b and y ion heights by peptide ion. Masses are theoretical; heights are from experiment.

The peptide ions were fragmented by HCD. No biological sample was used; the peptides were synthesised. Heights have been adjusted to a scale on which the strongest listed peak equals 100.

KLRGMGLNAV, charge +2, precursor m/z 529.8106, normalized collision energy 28
mz:118.09 | height:19 | assignment:y1
mz:189.12 | height:26 | assignment:y2
mz:242.19 | height:6 | assignment:b2
mz:303.17 | height:23 | assignment:y3
mz:378.73 | height:9 | assignment:b7^2+
mz:398.29 | height:8 | assignment:b3
mz:435.75 | height:63 | assignment:b8^2+
mz:471.27 | height:100 | assignment:b9^2+
mz:586.35 | height:9 | assignment:b5
mz:756.45 | height:37 | assignment:b7
mz:817.43 | height:8 | assignment:y8
mz:870.50 | height:42 | assignment:b8
mz:930.52 | height:10 | assignment:y9
mz:941.53 | height:14 | assignment:b9

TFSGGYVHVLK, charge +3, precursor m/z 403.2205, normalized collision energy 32
mz:147.11 | height:100 | assignment:y1
mz:248.67 | height:12 | assignment:y4^2+
mz:249.12 | height:36 | assignment:b2
mz:260.20 | height:56 | assignment:y2
mz:298.20 | height:10 | assignment:y5^2+
mz:336.16 | height:3 | assignment:b3
mz:359.27 | height:43 | assignment:y3
mz:379.73 | height:14 | assignment:y6^2+
mz:408.24 | height:32 | assignment:y7^2+
mz:436.75 | height:37 | assignment:y8^2+
mz:480.27 | height:27 | assignment:y9^2+
mz:496.32 | height:92 | assignment:y4
mz:595.39 | height:77 | assignment:y5
mz:758.46 | height:21 | assignment:y6
mz:815.48 | height:41 | assignment:y7
mz:872.50 | height:37 | assignment:y8
mz:959.53 | height:12 | assignment:y9

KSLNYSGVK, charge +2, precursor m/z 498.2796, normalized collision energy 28
mz:147.11 | height:42 | assignment:y1
mz:216.13 | height:6 | assignment:b2
mz:246.18 | height:4 | assignment:y2
mz:303.20 | height:5 | assignment:y3
mz:329.22 | height:3 | assignment:b3
mz:390.23 | height:13 | assignment:y4
mz:553.30 | height:21 | assignment:y5
mz:606.32 | height:2 | assignment:b5
mz:667.34 | height:23 | assignment:y6
mz:693.36 | height:2 | assignment:b6
mz:750.38 | height:15 | assignment:b7
mz:780.43 | height:28 | assignment:y7
mz:849.45 | height:39 | assignment:b8
mz:867.46 | height:100 | assignment:y8

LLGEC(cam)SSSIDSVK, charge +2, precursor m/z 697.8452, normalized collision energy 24
mz:147.11 | height:7 | assignment:y1
mz:227.18 | height:60 | assignment:b2
mz:246.18 | height:3 | assignment:y2
mz:284.20 | height:12 | assignment:b3
mz:333.21 | height:9 | assignment:y3
mz:413.24 | height:17 | assignment:b4
mz:448.24 | height:10 | assignment:y4
mz:491.73 | height:17 | assignment:y9^2+
mz:556.25 | height:4 | assignment:y10^2+
mz:561.32 | height:4 | assignment:y5
mz:573.27 | height:6 | assignment:b5
mz:584.76 | height:24 | assignment:y11^2+
mz:641.30 | height:44 | assignment:y12^2+
mz:648.36 | height:8 | assignment:y6
mz:660.30 | height:2 | assignment:b6
mz:735.39 | height:15 | assignment:y7
mz:747.33 | height:1 | assignment:b7
mz:822.42 | height:27 | assignment:y8
mz:834.37 | height:1 | assignment:b8
mz:947.45 | height:1 | assignment:b9
mz:982.45 | height:41 | assignment:y9
mz:1062.48 | height:2 | assignment:b10
mz:1111.49 | height:8 | assignment:y10
mz:1149.51 | height:1 | assignment:b11
mz:1168.52 | height:100 | assignment:y11
mz:1248.58 | height:1 | assignment:b12
mz:1281.60 | height:3 | assignment:y12

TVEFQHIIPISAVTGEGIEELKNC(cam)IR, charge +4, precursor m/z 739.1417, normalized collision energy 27
mz:175.12 | height:4 | assignment:y1
mz:201.12 | height:28 | assignment:b2
mz:288.20 | height:1 | assignment:y2
mz:330.17 | height:3 | assignment:b3
mz:371.68 | height:3 | assignment:b6^2+
mz:402.23 | height:1 | assignment:y6^2+
mz:428.22 | height:12 | assignment:b7^2+
mz:448.23 | height:1 | assignment:y3
mz:484.76 | height:11 | assignment:b8^2+
mz:506.92 | height:2 | assignment:y13^3+
mz:531.27 | height:2 | assignment:y8^2+
mz:533.29 | height:26 | assignment:b9^2+
mz:539.95 | height:1 | assignment:y14^3+
mz:562.28 | height:6 | assignment:y4
mz:587.82 | height:2 | assignment:y9^2+
mz:589.83 | height:4 | assignment:b10^2+
mz:616.33 | height:12 | assignment:y10^2+
mz:633.35 | height:6 | assignment:b11^2+
mz:662.68 | height:45 | assignment:y18^3+
mz:668.87 | height:6 | assignment:b12^2+
mz:680.85 | height:7 | assignment:y11^2+
mz:690.37 | height:7 | assignment:y5
mz:700.38 | height:3 | assignment:y19^3+
mz:709.36 | height:59 | assignment:y12^2+
mz:718.40 | height:2 | assignment:b13^2+
mz:742.35 | height:9 | assignment:b6
mz:759.88 | height:100 | assignment:y13^2+
mz:768.92 | height:5 | assignment:b14^2+
mz:783.76 | height:2 | assignment:y21^3+
mz:803.46 | height:4 | assignment:y6
mz:809.42 | height:35 | assignment:y14^2+
mz:826.44 | height:2 | assignment:y22^3+
mz:844.94 | height:21 | assignment:y15^2+
mz:855.44 | height:26 | assignment:b7
mz:875.47 | height:6 | assignment:y23^3+
mz:888.45 | height:83 | assignment:y16^2+
mz:889.45 | height:40 | assignment:b24^3+
mz:890.47 | height:2 | assignment:b17^2+
mz:918.48 | height:30 | assignment:y24^3+
mz:932.50 | height:4 | assignment:y7
mz:944.99 | height:8 | assignment:y17^2+
mz:951.50 | height:3 | assignment:y25^3+
mz:968.52 | height:57 | assignment:b8
mz:993.52 | height:54 | assignment:y18^2+
mz:1050.06 | height:6 | assignment:y19^2+
mz:1061.54 | height:7 | assignment:y8
mz:1065.57 | height:1 | assignment:b9
mz:1106.60 | height:2 | assignment:y20^2+
mz:1174.62 | height:1 | assignment:y9
mz:1175.13 | height:1 | assignment:y21^2+
mz:1178.66 | height:5 | assignment:b10
mz:1231.65 | height:3 | assignment:y10
mz:1265.69 | height:1 | assignment:b11
mz:1336.73 | height:5 | assignment:b12
mz:1360.69 | height:1 | assignment:y11
mz:1417.71 | height:2 | assignment:y12
mz:1518.76 | height:2 | assignment:y13

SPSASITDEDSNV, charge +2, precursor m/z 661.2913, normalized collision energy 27
mz:118.09 | height:43 | assignment:y1
mz:185.09 | height:36 | assignment:b2
mz:232.13 | height:43 | assignment:y2
mz:543.28 | height:55 | assignment:b6
mz:644.33 | height:43 | assignment:b7
mz:759.35 | height:63 | assignment:b8
mz:888.39 | height:87 | assignment:b9
mz:1003.42 | height:100 | assignment:b10
mz:1090.45 | height:34 | assignment:b11
mz:1204.50 | height:50 | assignment:b12

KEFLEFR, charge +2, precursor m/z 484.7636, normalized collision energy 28
mz:175.12 | height:13 | assignment:y1
mz:258.14 | height:15 | assignment:b2
mz:282.66 | height:1 | assignment:y4^2+
mz:322.19 | height:66 | assignment:y2
mz:356.19 | height:2 | assignment:y5^2+
mz:405.21 | height:8 | assignment:b3
mz:420.72 | height:1 | assignment:y6^2+
mz:451.23 | height:20 | assignment:y3
mz:518.30 | height:3 | assignment:b4
mz:564.31 | height:26 | assignment:y4
mz:647.34 | height:9 | assignment:b5
mz:711.38 | height:100 | assignment:y5
mz:794.41 | height:1 | assignment:b6
mz:840.43 | height:94 | assignment:y6

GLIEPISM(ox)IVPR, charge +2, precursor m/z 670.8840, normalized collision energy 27
mz:171.11 | height:10 | assignment:b2
mz:175.12 | height:2 | assignment:y1
mz:272.17 | height:32 | assignment:y2
mz:284.20 | height:39 | assignment:b3
mz:359.70 | height:2 | assignment:y6^2+
mz:371.24 | height:8 | assignment:y3
mz:413.24 | height:17 | assignment:b4
mz:416.24 | height:1 | assignment:y7^2+
mz:464.77 | height:76 | assignment:y8^2+
mz:484.32 | height:4 | assignment:y4
mz:510.29 | height:2 | assignment:b5
mz:529.29 | height:7 | assignment:y9^2+
mz:585.83 | height:2 | assignment:y10^2+
mz:623.38 | height:2 | assignment:b6
mz:631.36 | height:4 | assignment:y5
mz:710.41 | height:1 | assignment:b7
mz:718.39 | height:14 | assignment:y6
mz:831.48 | height:4 | assignment:y7
mz:857.44 | height:1 | assignment:b8
mz:928.53 | height:100 | assignment:y8
mz:970.53 | height:1 | assignment:b9
mz:1057.57 | height:24 | assignment:y9
mz:1069.60 | height:2 | assignment:b10
mz:1166.65 | height:1 | assignment:b11
mz:1170.66 | height:3 | assignment:y10

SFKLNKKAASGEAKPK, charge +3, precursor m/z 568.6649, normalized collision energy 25
mz:147.11 | height:12 | assignment:y1
mz:235.11 | height:12 | assignment:b2
mz:244.17 | height:55 | assignment:y2
mz:423.76 | height:87 | assignment:b7^2+
mz:443.30 | height:14 | assignment:y4
mz:459.28 | height:45 | assignment:b8^2+
mz:476.29 | height:13 | assignment:b4
mz:493.79 | height:13 | assignment:y10^2+
mz:494.80 | height:65 | assignment:b9^2+
mz:538.32 | height:29 | assignment:b10^2+
mz:614.85 | height:24 | assignment:y12^2+
mz:629.36 | height:20 | assignment:y6
mz:631.35 | height:26 | assignment:b12^2+
mz:666.87 | height:12 | assignment:b13^2+
mz:671.40 | height:96 | assignment:y13^2+
mz:716.39 | height:26 | assignment:y7
mz:718.42 | height:14 | assignment:b6
mz:730.91 | height:58 | assignment:b14^2+
mz:735.44 | height:100 | assignment:y14^2+
mz:787.43 | height:28 | assignment:y8
mz:858.47 | height:33 | assignment:y9

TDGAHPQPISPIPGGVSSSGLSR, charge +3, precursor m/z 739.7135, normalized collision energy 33
mz:175.12 | height:35 | assignment:y1
mz:262.15 | height:7 | assignment:y2
mz:402.69 | height:34 | assignment:b8^2+
mz:432.26 | height:6 | assignment:y4
mz:459.23 | height:46 | assignment:b9^2+
mz:482.20 | height:14 | assignment:b5
mz:502.26 | height:83 | assignment:y11^2+
mz:519.29 | height:16 | assignment:y5
mz:551.27 | height:21 | assignment:b11^2+
mz:579.25 | height:27 | assignment:b6
mz:606.32 | height:29 | assignment:y6
mz:607.33 | height:7 | assignment:y13^2+
mz:607.81 | height:6 | assignment:b12^2+
mz:650.85 | height:14 | assignment:y14^2+
mz:693.35 | height:90 | assignment:y7
mz:707.31 | height:16 | assignment:b7
mz:792.42 | height:12 | assignment:y8
mz:804.36 | height:22 | assignment:b8
mz:849.44 | height:19 | assignment:y9
mz:906.46 | height:44 | assignment:y10
mz:917.45 | height:40 | assignment:b9
mz:921.95 | height:6 | assignment:b20^2+
mz:1003.52 | height:100 | assignment:y11
mz:1058.54 | height:15 | assignment:y22^2+
mz:1101.53 | height:6 | assignment:b11
mz:1214.62 | height:12 | assignment:b12

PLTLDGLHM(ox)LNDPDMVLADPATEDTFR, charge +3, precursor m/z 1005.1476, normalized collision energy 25
mz:175.12 | height:14 | assignment:y1
mz:211.14 | height:12 | assignment:b2
mz:312.19 | height:5 | assignment:b3
mz:468.72 | height:16 | assignment:y8^2+
mz:526.24 | height:5 | assignment:y9^2+
mz:540.30 | height:11 | assignment:b5
mz:611.32 | height:5 | assignment:b11^2+
mz:618.30 | height:6 | assignment:y11^2+
mz:668.83 | height:21 | assignment:b12^2+
mz:710.41 | height:7 | assignment:b7
mz:774.87 | height:50 | assignment:b14^2+
mz:839.39 | height:15 | assignment:y7
mz:839.39 | height:15 | assignment:y15^2+
mz:840.39 | height:57 | assignment:b15^2+
mz:847.47 | height:10 | assignment:b8
mz:889.93 | height:58 | assignment:b16^2+
mz:936.44 | height:100 | assignment:y8
mz:946.47 | height:33 | assignment:b17^2+
mz:994.50 | height:9 | assignment:b9
mz:1039.50 | height:28 | assignment:b19^2+
mz:1051.47 | height:48 | assignment:y9
mz:1122.51 | height:58 | assignment:y10
mz:1221.63 | height:13 | assignment:b11
mz:1235.59 | height:42 | assignment:y11
mz:1238.59 | height:10 | assignment:b23^2+
mz:1334.66 | height:13 | assignment:y12
mz:1336.66 | height:25 | assignment:b12

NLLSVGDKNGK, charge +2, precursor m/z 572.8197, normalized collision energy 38
mz:147.11 | height:9 | assignment:y1
mz:204.13 | height:11 | assignment:y2
mz:228.13 | height:100 | assignment:b2
mz:309.66 | height:1 | assignment:y6^2+
mz:318.18 | height:42 | assignment:y3
mz:341.22 | height:50 | assignment:b3
mz:359.20 | height:5 | assignment:y7^2+
mz:402.71 | height:10 | assignment:y8^2+
mz:414.23 | height:1 | assignment:b8^2+
mz:428.25 | height:9 | assignment:b4
mz:446.27 | height:46 | assignment:y4
mz:459.26 | height:7 | assignment:y9^2+
mz:471.26 | height:1 | assignment:b9^2+
mz:515.80 | height:1 | assignment:y10^2+
mz:561.30 | height:11 | assignment:y5
mz:618.32 | height:79 | assignment:y6
mz:699.37 | height:4 | assignment:b7
mz:717.39 | height:35 | assignment:y7
mz:804.42 | height:88 | assignment:y8
mz:917.51 | height:51 | assignment:y9